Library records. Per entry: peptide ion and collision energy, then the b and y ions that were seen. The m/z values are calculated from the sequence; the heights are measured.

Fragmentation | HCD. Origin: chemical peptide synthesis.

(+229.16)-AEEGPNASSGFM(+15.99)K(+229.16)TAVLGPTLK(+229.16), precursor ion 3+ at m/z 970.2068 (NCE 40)
{301.207, 54} = b1
{376.276, 100} = y1
{430.250, 63} = b2
{489.360, 35} = y2
{559.292, 61} = b3
{590.407, 7} = y3
{616.314, 42} = b4
{687.460, 48} = y4
{713.367, 5} = b5
{743.492, 8} = y10^2+
{744.482, 87} = y5
{827.410, 35} = b6
{857.566, 46} = y6
{898.447, 25} = b7
{941.474, 7} = b14^2+
{956.634, 18} = y7
{985.479, 17} = b8
{1027.671, 20} = y8
{1072.511, 13} = b9
{1128.719, 10} = y9
{1129.532, 13} = b10
{1276.601, 12} = b11

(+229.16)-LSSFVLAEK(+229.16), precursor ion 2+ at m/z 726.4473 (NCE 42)
{343.254, 71} = b1
{376.276, 100} = y1
{430.286, 54} = b2
{505.318, 37} = y2
{517.318, 50} = b3
{576.355, 46} = y3
{664.387, 63} = b4
{689.440, 29} = y4
{763.455, 42} = b5
{788.508, 7} = y5
{876.539, 21} = b6
{935.576, 8} = y6

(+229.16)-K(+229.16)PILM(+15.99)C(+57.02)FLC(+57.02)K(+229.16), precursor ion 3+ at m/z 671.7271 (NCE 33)
{294.218, 38} = b1^2+
{376.276, 46} = y1
{399.286, 38} = b3^2+
{455.828, 77} = b4^2+
{529.346, 46} = b5^2+
{536.306, 100} = y2
{587.428, 46} = b1
{609.361, 46} = b6^2+
{649.390, 77} = y3
{682.895, 54} = b7^2+
{713.877, 15} = y9^2+
{739.437, 23} = b8^2+
{796.459, 31} = y4
{910.649, 8} = b4
{956.490, 23} = y5

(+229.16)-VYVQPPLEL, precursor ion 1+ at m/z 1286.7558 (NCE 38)
{261.145, 3} = y2
{329.239, 66} = b1
{374.229, 1} = y3
{471.281, 12} = y4
{492.302, 100} = b2
{568.334, 40} = y5
{591.370, 60} = b3
{719.429, 38} = b4

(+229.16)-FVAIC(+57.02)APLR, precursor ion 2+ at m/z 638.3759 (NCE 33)
{175.119, 100} = y1
{288.203, 2} = y2
{377.239, 98} = b1
{385.256, 21} = y3
{456.293, 14} = y4
{476.307, 51} = b2
{547.344, 43} = b3
{616.324, 15} = y5
{660.428, 30} = b4
{729.408, 14} = y6
{800.445, 31} = y7
{820.459, 21} = b5
{891.496, 30} = b6
{899.513, 28} = y8
{1101.633, 7} = b8

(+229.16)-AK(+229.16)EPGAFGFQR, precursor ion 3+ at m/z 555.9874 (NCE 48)
{175.119, 100} = y1
{301.207, 45} = b1
{303.178, 11} = y2
{329.736, 13} = b2^2+
{394.258, 46} = b3^2+
{442.784, 9} = b4^2+
{450.246, 6} = y3
{471.295, 65} = b5^2+
{506.813, 51} = b6^2+
{507.267, 7} = y4
{580.347, 12} = b7^2+
{608.858, 12} = b8^2+
{654.336, 8} = y5
{658.465, 5} = b2
{683.377, 1} = y10^2+
{725.373, 5} = y6
{782.394, 8} = y7
{787.508, 4} = b3
{879.447, 44} = y8
{941.582, 2} = b5
{1008.490, 4} = y9
{1012.619, 2} = b6

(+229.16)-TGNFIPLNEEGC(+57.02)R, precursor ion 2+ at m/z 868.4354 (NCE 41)
{175.119, 39} = y1
{331.218, 21} = b1
{335.150, 6} = y2
{388.239, 17} = b2
{392.171, 52} = y3
{502.282, 100} = b3
{521.214, 29} = y4
{649.351, 96} = b4
{650.256, 7} = y5
{762.435, 41} = b5
{764.299, 8} = y6
{859.488, 2} = b6
{877.383, 5} = y7
{972.572, 2} = b7
{974.436, 45} = y8
{1086.615, 2} = b8
{1087.520, 6} = y9
{1234.589, 5} = y10
{1348.631, 2} = y11
{1405.653, 5} = y12

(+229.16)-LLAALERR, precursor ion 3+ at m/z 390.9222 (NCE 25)
{166.114, 100} = y2^2+
{175.119, 44} = y1
{230.635, 4} = y3^2+
{287.177, 8} = y4^2+
{322.696, 8} = y5^2+
{331.220, 8} = y2
{343.254, 22} = b1
{358.214, 5} = y6^2+
{414.756, 15} = y7^2+
{456.338, 41} = b2
{460.263, 11} = y3
{498.824, 32} = b7^2+
{527.375, 59} = b3
{573.347, 7} = y4
{598.413, 58} = b4
{644.384, 4} = y5
{711.497, 13} = b5
{715.421, 3} = y6
{828.505, 2} = y7
{840.539, 30} = b6

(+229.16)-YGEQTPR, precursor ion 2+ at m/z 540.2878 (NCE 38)
{175.119, 49} = y1
{272.172, 48} = y2
{373.219, 8} = y3
{393.234, 29} = b1
{450.255, 21} = b2
{501.278, 45} = y4
{579.298, 100} = b3
{630.321, 5} = y5
{687.342, 41} = y6
{707.356, 70} = b4
{808.404, 66} = b5

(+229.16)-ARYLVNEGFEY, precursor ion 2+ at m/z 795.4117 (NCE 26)
{182.081, 3} = y1
{311.124, 4} = y2
{457.308, 1} = b2
{458.192, 1} = y3
{473.787, 3} = b6^2+
{538.309, 15} = b7^2+
{566.819, 14} = b8^2+
{620.372, 1} = b3
{640.353, 29} = b9^2+
{644.256, 1} = y5
{704.875, 100} = b10^2+
{733.456, 3} = b4
{758.299, 3} = y6
{832.524, 8} = b5
{946.567, 6} = b6
{1075.610, 5} = b7
{1132.631, 9} = b8
{1279.700, 13} = b9
{1289.616, 1} = y10
{1408.742, 4} = b10